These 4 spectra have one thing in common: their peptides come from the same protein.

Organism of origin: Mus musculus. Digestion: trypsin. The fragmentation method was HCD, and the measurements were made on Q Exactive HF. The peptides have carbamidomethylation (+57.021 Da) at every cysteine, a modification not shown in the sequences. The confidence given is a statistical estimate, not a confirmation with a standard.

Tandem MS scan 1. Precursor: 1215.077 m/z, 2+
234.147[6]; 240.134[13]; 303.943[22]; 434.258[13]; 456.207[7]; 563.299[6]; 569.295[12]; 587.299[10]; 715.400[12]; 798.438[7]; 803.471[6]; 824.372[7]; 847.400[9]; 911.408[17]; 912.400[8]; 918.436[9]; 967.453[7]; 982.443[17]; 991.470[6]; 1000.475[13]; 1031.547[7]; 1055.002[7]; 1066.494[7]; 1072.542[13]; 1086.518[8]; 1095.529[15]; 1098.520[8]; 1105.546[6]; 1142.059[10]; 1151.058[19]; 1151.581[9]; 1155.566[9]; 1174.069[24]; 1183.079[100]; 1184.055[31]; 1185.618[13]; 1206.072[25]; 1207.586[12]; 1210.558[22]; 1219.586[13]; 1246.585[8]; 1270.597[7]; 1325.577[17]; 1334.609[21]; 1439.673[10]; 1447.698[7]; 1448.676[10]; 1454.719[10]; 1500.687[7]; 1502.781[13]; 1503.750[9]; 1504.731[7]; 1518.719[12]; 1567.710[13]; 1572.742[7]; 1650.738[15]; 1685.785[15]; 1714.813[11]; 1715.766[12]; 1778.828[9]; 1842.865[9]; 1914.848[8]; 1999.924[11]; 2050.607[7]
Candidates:
  EKSELKM(ox)EIDDLASNM(ox)ETVSK (confidence 0.99)
What each peak is: 234.147 is y2, 240.134 is b2-H2O, 434.258 is y4, 456.207 is b4-H2O, 563.299 is y5, 569.295 is b5-H2O, 587.299 is b5, 715.400 is b6, 824.372 is y7, 911.408 is y8, 982.443 is y9, 991.470 is b8, 1086.518 is y19²⁺, 1095.529 is y10, 1098.520 is b19²⁺, 1142.059 is y20-NH3²⁺, 1206.072 is precursor-H2O²⁺, 1210.558 is y11, 1219.586 is b10, 1325.577 is y12, 1334.609 is b11, 1447.698 is b12, 1518.719 is b13, 1567.710 is y14, 1650.738 is y15-CH4SO, 1778.828 is y16-CH4SO, 1842.865 is y16

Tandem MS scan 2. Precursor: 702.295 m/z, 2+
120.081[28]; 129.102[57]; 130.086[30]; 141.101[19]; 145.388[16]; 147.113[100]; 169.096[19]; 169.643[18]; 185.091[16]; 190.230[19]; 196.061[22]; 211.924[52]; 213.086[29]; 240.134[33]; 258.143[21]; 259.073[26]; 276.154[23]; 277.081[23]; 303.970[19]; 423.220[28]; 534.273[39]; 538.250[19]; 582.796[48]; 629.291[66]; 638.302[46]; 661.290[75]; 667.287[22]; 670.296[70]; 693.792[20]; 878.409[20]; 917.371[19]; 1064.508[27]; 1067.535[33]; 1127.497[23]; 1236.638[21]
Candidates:
  EM(ox)ANM(ox)KEDFEK (confidence 0.99)
What each peak is: 120.081 is F immonium, 129.102 is y1-H2O, 130.086 is y1-NH3, 147.113 is y1, 213.086 is b2-CH4SO, 258.143 is y2-H2O, 259.073 is b2-H2O, 276.154 is y2, 277.081 is b2, 423.220 is y3, 538.250 is y4, 667.287 is y5, 670.296 is precursor-CH4SO²⁺, 1127.497 is y9

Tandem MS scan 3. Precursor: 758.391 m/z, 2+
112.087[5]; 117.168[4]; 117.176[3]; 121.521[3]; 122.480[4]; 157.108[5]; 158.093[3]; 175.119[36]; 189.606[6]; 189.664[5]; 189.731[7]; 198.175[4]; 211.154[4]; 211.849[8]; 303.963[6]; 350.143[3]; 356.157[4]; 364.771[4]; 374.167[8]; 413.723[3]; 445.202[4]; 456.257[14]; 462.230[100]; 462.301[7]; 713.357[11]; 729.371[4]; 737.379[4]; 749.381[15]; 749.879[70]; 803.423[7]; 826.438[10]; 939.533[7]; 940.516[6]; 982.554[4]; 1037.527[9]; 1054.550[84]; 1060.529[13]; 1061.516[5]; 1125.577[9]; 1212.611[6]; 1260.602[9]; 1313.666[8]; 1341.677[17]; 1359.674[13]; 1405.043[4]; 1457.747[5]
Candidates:
  RVAEQELLDASER (confidence 0.99)
What each peak is: 112.087 is R-NH3 immonium, 157.108 is y1-H2O, 158.093 is y1-NH3, 175.119 is y1, 374.167 is y3-NH3, 413.723 is b7²⁺, 445.202 is y4-NH3, 456.257 is b4, 462.230 is y4, 713.357 is b6, 749.381 is precursor-H2O²⁺, 749.879 is precursor-NH3²⁺, 803.423 is y7, 826.438 is b7, 939.533 is b8, 1037.527 is b9-NH3, 1054.550 is b9, 1060.529 is y9, 1125.577 is b10, 1212.611 is b11, 1260.602 is y11, 1313.666 is a12, 1341.677 is b12, 1359.674 is y12

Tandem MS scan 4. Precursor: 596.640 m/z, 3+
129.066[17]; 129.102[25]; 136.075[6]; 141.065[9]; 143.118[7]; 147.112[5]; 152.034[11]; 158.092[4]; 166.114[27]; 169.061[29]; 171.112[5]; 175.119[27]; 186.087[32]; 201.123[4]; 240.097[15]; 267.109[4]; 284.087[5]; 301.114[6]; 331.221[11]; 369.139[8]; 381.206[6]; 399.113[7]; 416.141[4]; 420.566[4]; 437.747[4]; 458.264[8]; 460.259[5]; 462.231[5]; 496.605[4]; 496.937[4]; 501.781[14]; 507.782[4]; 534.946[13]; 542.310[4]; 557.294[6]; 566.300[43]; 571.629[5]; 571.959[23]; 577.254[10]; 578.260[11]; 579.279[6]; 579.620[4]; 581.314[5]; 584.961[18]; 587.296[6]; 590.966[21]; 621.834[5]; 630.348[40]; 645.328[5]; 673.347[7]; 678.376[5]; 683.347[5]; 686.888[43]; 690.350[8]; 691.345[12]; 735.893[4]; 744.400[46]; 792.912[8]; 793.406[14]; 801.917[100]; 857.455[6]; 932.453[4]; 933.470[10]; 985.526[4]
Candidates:
  GQDDLKEQLAMVERR (confidence 0.99)
What each peak is: 158.092 is a2, 166.114 is y2²⁺, 169.061 is b2-NH3, 175.119 is y1, 186.087 is b2, 284.087 is b3-NH3, 301.114 is b3, 331.221 is y2, 381.206 is y6²⁺, 399.113 is b4-NH3, 416.141 is b4, 437.747 is y7²⁺, 460.259 is y3, 496.605 is y12³⁺, 496.937 is y12³⁺+i, 501.781 is y8²⁺, 534.946 is y13³⁺, 542.310 is y4-NH3, 557.294 is y9-H2O²⁺, 566.300 is y9²⁺, 590.966 is precursor-NH3³⁺, 621.834 is y10-NH3²⁺, 630.348 is y10²⁺, 673.347 is y5-NH3, 678.376 is y11-NH3²⁺, 686.888 is y11²⁺, 735.893 is y12-NH3²⁺, 744.400 is y12²⁺, 792.912 is y13-H2O²⁺, 793.406 is y13-NH3²⁺, 801.917 is y13²⁺, 985.526 is y8-NH3

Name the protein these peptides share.
Myosin-4 (Myh4, Q5SX39).